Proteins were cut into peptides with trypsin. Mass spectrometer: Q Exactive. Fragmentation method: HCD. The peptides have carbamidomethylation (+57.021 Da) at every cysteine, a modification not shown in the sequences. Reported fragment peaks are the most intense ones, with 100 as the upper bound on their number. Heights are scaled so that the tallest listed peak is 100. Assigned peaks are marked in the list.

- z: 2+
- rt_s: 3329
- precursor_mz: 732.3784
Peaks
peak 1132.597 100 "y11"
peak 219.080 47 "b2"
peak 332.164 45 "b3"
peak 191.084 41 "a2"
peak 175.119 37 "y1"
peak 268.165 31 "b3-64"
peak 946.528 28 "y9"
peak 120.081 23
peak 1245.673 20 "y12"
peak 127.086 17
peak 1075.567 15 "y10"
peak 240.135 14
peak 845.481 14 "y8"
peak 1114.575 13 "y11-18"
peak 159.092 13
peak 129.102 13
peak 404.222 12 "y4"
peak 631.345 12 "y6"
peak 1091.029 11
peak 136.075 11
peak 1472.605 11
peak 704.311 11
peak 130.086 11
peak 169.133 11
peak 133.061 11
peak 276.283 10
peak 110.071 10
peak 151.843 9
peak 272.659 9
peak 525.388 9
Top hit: M[+15.9949]AIGETLTNIAASR, 0.99
PTMs: oxidation on M1
Molecular formula: C60H106N18O22S
Mass error: -1.9 ppm
Bond coverage: 8 of 13
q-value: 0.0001
Order not fixed by the main ion series: M1-A2, L7-T8, N9-I10, A11-S13